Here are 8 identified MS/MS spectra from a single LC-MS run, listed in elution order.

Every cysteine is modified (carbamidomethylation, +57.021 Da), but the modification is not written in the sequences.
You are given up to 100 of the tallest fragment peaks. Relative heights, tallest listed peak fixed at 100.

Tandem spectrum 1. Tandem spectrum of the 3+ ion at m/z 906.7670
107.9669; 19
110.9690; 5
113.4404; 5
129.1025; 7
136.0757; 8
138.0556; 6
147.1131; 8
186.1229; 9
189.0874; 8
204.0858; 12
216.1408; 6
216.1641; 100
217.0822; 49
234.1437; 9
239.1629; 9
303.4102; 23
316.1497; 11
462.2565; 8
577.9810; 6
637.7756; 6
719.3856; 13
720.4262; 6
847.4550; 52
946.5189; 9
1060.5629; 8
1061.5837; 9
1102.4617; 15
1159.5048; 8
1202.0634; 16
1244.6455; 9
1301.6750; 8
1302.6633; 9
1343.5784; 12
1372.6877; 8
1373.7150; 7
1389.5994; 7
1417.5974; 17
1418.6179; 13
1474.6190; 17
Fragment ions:
| m/z | ion |
|---|---|
| 847.4550 | y9 |
| 217.0822 | b2 |
| 1417.5974 | b12 |
| 1474.6190 | b13 |
| 1202.0634 | y23++ |
| 719.3856 | y7 |
| 316.1497 | b3 |
| 234.1437 | y2 |
| 1244.6455 | y13 |
| 946.5189 | y10 |
| 1372.6877 | y15 |
| 136.0757 | Imm-Y |
| 189.0874 | a2 |
| 462.2565 | y4 |
| 147.1131 | y1 |
| 1301.6750 | y14 |
| 1060.5629 | y11 |
| 129.1025 | y1-H2O |
Peptide call: SEVPERPNNCYAGPSNVGAGSLDISK
Conf.: 0.90
Mods: only the fixed ones | Backbone bonds with an ion: 12 of 25 | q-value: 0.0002

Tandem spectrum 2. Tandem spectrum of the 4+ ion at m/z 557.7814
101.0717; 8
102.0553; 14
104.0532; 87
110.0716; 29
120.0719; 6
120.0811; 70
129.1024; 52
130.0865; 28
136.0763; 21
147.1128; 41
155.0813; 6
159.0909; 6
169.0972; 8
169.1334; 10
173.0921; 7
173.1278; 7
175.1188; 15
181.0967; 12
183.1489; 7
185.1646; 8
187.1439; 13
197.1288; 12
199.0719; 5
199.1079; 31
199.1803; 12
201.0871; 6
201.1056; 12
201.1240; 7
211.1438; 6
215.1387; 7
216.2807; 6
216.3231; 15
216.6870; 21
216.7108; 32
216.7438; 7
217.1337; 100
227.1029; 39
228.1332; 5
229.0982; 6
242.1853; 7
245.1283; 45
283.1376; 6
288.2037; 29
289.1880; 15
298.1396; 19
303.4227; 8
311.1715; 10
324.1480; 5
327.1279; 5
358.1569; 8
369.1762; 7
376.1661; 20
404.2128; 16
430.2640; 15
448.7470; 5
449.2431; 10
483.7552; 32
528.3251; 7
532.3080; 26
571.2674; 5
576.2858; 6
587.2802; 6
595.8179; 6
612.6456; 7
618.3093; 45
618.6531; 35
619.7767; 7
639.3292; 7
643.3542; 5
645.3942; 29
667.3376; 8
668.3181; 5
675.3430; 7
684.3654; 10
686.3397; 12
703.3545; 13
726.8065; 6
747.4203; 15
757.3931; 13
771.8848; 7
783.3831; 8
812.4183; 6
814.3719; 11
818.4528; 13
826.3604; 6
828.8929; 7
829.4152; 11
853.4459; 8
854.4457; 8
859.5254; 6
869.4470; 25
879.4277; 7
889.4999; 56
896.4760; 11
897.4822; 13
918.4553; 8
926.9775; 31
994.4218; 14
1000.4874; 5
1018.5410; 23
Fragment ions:
| m/z | ion |
|---|---|
| 104.0532 | Imm-M |
| 120.0811 | Imm-F |
| 129.1024 | y1-H2O |
| 618.3093 | y18+++ |
| 147.1128 | y1 |
| 926.9775 | y18++ |
| 645.3942 | y6 |
| 110.0716 | Imm-H |
| 130.0865 | y1-NH3 |
| 532.3080 | y5 |
| 869.4470 | y17-H2O++ |
| 376.1661 | b3 |
| 404.2128 | y4 |
| 430.2640 | y8++ |
| 289.1880 | y3 |
| 102.0553 | Imm-E |
| 703.3545 | y14++ |
| 201.1056 | a2 |
| 686.3397 | b6 |
| 311.1715 | internal-PVN |
| 918.4553 | y18-NH3++ |
| 667.3376 | y19+++ |
| 358.1569 | b3-H2O |
| 771.8848 | y15++ |
| 201.1240 | y2-NH3 |
| 639.3292 | y12++ |
| 576.2858 | internal-PVNHGA |
| 229.0982 | b2 |
| 859.5254 | y8 |
| 595.8179 | y11++ |
| 726.8065 | b14-H2O++ |
| 668.3181 | b6-H2O |
Peptide call: MPFPVNHGASSEDTLLKDAAK
Conf.: 0.99
Mods: none | Backbone bonds with an ion: 12 of 20 | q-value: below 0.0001

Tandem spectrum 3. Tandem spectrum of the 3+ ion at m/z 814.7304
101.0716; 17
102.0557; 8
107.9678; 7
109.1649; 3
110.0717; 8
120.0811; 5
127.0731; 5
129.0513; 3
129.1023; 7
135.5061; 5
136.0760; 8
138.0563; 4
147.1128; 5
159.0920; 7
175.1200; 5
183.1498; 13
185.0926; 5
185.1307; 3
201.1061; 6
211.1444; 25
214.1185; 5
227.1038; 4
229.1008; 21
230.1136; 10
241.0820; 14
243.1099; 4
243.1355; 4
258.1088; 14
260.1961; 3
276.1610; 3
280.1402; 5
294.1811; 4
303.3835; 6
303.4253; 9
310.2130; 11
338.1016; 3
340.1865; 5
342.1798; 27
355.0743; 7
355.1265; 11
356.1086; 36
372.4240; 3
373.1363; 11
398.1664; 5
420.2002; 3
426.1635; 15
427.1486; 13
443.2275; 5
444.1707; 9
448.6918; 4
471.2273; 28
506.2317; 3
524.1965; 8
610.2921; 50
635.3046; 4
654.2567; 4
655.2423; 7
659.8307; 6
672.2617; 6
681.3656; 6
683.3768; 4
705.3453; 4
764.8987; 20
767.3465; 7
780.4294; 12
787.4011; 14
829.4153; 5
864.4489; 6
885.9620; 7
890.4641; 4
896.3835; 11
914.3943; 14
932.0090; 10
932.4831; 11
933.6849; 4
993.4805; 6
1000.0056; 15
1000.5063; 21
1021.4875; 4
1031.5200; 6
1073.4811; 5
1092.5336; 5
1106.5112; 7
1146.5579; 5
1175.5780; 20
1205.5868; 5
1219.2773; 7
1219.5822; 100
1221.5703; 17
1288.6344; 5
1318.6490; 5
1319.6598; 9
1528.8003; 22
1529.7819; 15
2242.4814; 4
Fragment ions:
| m/z | ion |
|---|---|
| 1219.5822 | y11 |
| 610.2921 | y11++ |
| 356.1086 | b3-NH3 |
| 471.2273 | internal-PMIE |
| 211.1444 | internal-PL |
| 1528.8003 | y14 |
| 229.1008 | internal-PM |
| 1000.5063 | y18++ isotope |
| 764.8987 | y14++ |
| 101.0716 | a1 |
| 1000.0056 | y18++ |
| 426.1635 | b4-H2O |
| 914.3943 | b8 |
| 241.0820 | b2-NH3 |
| 258.1088 | b2 |
| 183.1498 | internal-PL-CO |
| 427.1486 | b4-NH3 |
| 896.3835 | b8-H2O |
| 373.1363 | b3 |
| 355.1265 | b3-H2O |
| 310.2130 | internal-PLV |
| 230.1136 | a2 |
| 444.1707 | b4 |
| 524.1965 | b5-NH3 |
| 102.0557 | Imm-E |
| 655.2423 | b6-NH3 |
| 129.1023 | y1-H2O |
| 767.3465 | b7-H2O |
| 885.9620 | y16++ |
| 1106.5112 | b10-H2O |
| 681.3656 | internal-PMIEPL |
| 672.2617 | b6 |
| 864.4489 | y8 |
| 993.4805 | y9 |
| 659.8307 | y12++ |
| 201.1061 | internal-PM-CO |
| 1318.6490 | y12 |
| 829.4153 | y15++ |
| 340.1865 | internal-IEP |
| 147.1128 | y1 |
| 1205.5868 | b11-H2O |
| 227.1038 | internal-EP |
| 243.1355 | internal-IE |
| 654.2567 | b6-H2O |
| 635.3046 | y6 |
Peptide call: QEDAPMIEPLVPEETKQSSGEK
Conf.: 0.99
Mods: none | Backbone bonds with an ion: 12 of 21 | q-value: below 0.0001

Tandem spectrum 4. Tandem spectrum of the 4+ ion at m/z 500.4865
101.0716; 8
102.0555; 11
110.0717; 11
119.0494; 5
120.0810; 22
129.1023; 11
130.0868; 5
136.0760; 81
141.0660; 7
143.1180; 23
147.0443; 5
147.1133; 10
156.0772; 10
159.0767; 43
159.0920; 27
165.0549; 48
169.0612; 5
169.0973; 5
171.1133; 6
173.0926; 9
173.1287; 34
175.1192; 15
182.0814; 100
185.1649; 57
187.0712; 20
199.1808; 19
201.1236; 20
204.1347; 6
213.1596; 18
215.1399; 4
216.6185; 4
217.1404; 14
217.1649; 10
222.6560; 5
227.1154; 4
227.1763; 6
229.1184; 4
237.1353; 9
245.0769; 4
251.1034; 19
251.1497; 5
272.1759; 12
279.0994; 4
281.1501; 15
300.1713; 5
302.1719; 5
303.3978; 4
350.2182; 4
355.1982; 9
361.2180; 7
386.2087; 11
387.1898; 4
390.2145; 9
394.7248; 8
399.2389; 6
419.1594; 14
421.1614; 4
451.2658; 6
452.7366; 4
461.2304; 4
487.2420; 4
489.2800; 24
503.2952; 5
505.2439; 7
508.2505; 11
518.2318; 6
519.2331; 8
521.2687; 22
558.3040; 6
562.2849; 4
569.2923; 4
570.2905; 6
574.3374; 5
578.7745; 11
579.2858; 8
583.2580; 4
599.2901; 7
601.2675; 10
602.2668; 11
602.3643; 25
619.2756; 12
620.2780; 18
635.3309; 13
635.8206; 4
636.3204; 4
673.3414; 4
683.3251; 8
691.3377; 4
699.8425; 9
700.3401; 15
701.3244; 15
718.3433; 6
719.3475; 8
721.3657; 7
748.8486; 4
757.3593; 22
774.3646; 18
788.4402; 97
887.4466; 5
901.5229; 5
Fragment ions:
| m/z | ion |
|---|---|
| 159.0767 | a2 |
| 757.3593 | y12++ |
| 521.2687 | y8++ |
| 187.0712 | b2 |
| 175.1192 | y1 |
| 700.3401 | y11++ isotope |
| 635.3309 | y10++ |
| 102.0555 | Imm-E |
| 110.0717 | Imm-H |
| 578.7745 | y9++ |
| 699.8425 | y11++ |
| 505.2439 | y12+++ |
| 169.0612 | b2-H2O |
| 222.6560 | y3++ |
| 887.4466 | y7-NH3 |
| 691.3377 | y11-NH3++ |
| 452.7366 | y7++ |
| 748.8486 | y12-NH3++ |
Peptide call: DAEGLDEIDHAEMELRR
Conf.: 0.90
Mods: none | Backbone bonds with an ion: 9 of 16 | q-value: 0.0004

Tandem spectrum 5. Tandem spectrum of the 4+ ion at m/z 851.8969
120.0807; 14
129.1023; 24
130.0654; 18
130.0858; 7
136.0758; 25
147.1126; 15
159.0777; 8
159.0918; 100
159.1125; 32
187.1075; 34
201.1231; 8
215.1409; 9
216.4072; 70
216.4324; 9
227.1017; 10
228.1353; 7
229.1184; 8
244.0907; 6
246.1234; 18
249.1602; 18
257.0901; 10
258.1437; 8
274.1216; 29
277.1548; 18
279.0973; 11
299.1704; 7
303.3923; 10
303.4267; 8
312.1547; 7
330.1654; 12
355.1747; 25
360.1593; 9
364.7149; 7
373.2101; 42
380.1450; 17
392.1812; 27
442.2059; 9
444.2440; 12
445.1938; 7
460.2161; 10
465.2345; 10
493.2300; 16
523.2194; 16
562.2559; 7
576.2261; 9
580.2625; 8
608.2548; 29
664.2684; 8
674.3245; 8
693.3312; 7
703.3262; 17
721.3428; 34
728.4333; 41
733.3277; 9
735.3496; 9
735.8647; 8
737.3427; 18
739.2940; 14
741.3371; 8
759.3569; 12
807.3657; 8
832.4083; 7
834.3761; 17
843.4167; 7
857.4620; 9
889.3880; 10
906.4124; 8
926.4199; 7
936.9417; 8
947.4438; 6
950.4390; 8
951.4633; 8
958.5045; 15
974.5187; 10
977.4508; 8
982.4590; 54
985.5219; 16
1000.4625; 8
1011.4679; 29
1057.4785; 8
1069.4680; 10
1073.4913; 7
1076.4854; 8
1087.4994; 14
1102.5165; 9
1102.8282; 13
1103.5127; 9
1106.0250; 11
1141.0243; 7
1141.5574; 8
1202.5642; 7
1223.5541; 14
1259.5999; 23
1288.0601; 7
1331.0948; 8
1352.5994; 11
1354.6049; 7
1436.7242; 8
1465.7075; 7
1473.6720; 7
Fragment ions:
| m/z | ion |
|---|---|
| 159.0918 | Imm-W |
| 982.4590 | y25+++ |
| 373.2101 | y3 |
| 187.1075 | b2 |
| 159.1125 | a2 |
| 1011.4679 | b26+++ |
| 392.1812 | internal-YDI |
| 355.1747 | b3-H2O |
| 136.0758 | Imm-Y |
| 129.1023 | y1-H2O |
| 147.1126 | y1 |
| 1223.5541 | y10 |
| 120.0807 | Imm-F |
| 444.2440 | y4 |
| 1352.5994 | y11 |
| 1106.0250 | y18++ |
| 460.2161 | b4 |
| 1102.5165 | y28+++ |
| 442.2059 | b4-H2O |
| 664.2684 | internal-PAEDHN |
| 1141.5574 | y19++ |
| 258.1437 | y2-H2O |
| 1076.4854 | y9 |
| 832.4083 | y7 |
| 1073.4913 | y27+++ |
| 1465.7075 | y12 |
| 926.4199 | y23+++ |
| 130.0858 | y1-NH3 |
| 947.4438 | y8 |
Peptide call: VSWSPAEDHNAPIEKYDIEFEDKEMAPEK
Conf.: 0.99
Mods: none | Backbone bonds with an ion: 15 of 28 | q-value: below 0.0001

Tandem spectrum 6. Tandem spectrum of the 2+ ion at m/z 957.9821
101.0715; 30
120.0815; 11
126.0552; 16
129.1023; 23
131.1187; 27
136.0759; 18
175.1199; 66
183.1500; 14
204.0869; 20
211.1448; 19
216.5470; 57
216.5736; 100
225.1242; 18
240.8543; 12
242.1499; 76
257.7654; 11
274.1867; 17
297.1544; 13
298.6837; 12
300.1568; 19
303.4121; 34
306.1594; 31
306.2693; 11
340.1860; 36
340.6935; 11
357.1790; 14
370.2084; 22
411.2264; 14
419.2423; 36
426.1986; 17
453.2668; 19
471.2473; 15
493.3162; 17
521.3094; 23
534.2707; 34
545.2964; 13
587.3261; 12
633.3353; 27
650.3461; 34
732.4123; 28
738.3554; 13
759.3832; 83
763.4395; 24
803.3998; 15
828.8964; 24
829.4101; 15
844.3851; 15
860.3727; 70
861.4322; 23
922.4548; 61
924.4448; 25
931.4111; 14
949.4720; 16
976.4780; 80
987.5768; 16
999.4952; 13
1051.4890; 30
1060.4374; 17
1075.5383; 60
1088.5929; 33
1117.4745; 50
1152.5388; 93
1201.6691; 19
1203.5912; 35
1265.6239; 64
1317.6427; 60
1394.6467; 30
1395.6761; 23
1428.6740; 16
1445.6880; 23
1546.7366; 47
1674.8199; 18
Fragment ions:
| m/z | ion |
|---|---|
| 1152.5388 | y9 |
| 759.3832 | y6 |
| 175.1199 | y1 |
| 1265.6239 | y10 |
| 922.4548 | y7 |
| 340.1860 | internal-PLE |
| 650.3461 | b6 |
| 101.0715 | Imm-Q |
| 1051.4890 | y8 |
| 1394.6467 | y11 |
| 633.3353 | b6-NH3 |
| 763.4395 | b7 |
| 1395.6761 | b12-H2O |
| 521.3094 | b5 |
| 136.0759 | Imm-Y |
| 274.1867 | y2 |
| 493.3162 | a5 |
| 949.4720 | p-NH3++ |
| 829.4101 | y14-H2O++ |
| 411.2264 | internal-APLE |
Peptide call: [Gln->pyro-Glu]-QKAPLEITEYPCVEVR
Conf.: 0.99
Mods: cyclisation to pyroglutamate on the N-terminus | Backbone bonds with an ion: 8 of 15 | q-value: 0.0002

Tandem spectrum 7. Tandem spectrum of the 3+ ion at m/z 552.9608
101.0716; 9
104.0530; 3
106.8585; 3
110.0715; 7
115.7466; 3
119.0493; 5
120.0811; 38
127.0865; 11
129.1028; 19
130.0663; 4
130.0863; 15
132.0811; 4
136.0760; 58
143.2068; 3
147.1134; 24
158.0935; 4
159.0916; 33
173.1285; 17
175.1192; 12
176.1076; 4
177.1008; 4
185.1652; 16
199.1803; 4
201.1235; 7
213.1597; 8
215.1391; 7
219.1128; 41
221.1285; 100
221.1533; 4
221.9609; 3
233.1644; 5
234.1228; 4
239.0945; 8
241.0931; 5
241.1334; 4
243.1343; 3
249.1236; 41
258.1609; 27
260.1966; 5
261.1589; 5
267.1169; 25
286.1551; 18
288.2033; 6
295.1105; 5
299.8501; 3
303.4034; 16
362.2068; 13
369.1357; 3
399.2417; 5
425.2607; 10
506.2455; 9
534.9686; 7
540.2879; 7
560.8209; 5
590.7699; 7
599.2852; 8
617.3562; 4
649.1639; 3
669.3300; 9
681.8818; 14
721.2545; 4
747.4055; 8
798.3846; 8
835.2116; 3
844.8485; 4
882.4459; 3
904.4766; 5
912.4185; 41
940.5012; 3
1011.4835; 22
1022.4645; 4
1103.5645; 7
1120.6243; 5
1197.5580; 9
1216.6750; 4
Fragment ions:
| m/z | ion |
|---|---|
| 136.0760 | Imm-Y |
| 267.1169 | a2 |
| 147.1134 | y1 |
| 129.1028 | y1-H2O |
| 130.0863 | y1-NH3 |
| 681.8818 | y11++ |
| 747.4055 | y12++ |
| 295.1105 | b2 |
| 260.1966 | y2 |
| 560.8209 | y9++ |
| 1120.6243 | y9 |
| 617.3562 | y10++ |
| 1216.6750 | y10-NH3 |
| 104.0530 | Imm-M |
Peptide call: YMELLALRDEYIK
Conf.: 0.99
Mods: none | Backbone bonds with an ion: 6 of 12 | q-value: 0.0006
Probably co-isolated: TFLVWVNEEDHLR (3+), giving y1 175.1192, b2 249.1236, y2 288.2033, b3 362.2068, y3 425.2607, y4 540.2879, y5 669.3300, y7 912.4185, y8 1011.4835, y9 1197.5580

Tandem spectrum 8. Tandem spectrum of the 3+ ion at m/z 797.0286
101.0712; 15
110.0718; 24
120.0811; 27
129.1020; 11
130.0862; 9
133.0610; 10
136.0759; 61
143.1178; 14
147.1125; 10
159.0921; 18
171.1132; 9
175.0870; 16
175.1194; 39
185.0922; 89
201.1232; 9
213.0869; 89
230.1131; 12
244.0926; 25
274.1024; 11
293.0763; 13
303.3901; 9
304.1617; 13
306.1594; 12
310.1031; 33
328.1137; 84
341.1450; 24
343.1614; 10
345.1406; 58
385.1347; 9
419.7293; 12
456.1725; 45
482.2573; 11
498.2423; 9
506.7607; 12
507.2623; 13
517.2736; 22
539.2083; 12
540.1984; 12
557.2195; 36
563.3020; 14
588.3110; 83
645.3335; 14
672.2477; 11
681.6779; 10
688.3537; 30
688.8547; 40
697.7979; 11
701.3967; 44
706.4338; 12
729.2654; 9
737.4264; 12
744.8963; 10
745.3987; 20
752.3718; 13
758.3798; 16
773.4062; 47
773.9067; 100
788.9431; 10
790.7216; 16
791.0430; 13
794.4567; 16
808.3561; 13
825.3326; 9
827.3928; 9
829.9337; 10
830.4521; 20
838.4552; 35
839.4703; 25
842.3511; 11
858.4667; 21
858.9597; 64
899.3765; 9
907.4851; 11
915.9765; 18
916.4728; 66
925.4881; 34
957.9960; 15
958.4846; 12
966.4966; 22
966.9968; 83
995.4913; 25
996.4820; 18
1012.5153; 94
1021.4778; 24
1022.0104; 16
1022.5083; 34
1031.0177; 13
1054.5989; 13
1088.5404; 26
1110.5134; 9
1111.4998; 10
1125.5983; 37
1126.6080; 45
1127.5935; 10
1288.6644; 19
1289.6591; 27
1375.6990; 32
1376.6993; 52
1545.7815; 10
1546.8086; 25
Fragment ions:
| m/z | ion |
|---|---|
| 120.0811 | Imm-F |
| 995.4913 | y9 |
| 110.0718 | Imm-H |
| 159.0921 | Imm-W |
| 808.3561 | b6 |
| 306.1594 | a2 |
| 697.7979 | b11++ |
| 482.2573 | y4 |
| 129.1020 | y1-H2O |
| 147.1125 | y1 |
| 827.3928 | y7 |
| 1110.5134 | y10 |
| 498.2423 | y9++ |
| 130.0862 | y1-NH3 |
Peptide call: FWAHEHWGLDDPADVMTFSK
Conf.: 0.90
Mods: none | Backbone bonds with an ion: 6 of 19 | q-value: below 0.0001
Probably co-isolated: DPDQTDGLGLSYLSSHIANVER (3+), giving y1 175.1194, b2 213.0869, y2 304.1617, b3 328.1137, b4 456.1725, y4 517.2736, b5 557.2195, y5 588.3110, b6 672.2477, y6 701.3967, b7 729.2654, y7 838.4552, b8 842.3511, b9 899.3765, y8 925.4881, y9 1012.5153, y10 1125.5983, y11 1288.6644, y12 1375.6990

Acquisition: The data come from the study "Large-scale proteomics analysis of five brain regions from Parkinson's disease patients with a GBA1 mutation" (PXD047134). Origin (species): Homo sapiens. The sample: material: brain tissue; clinical group: idiopathic Parkinson's disease. Enzymatic digestion was performed using trypsin. Peptides were fragmented with HCD and the spectra were recorded on Q Exactive HF.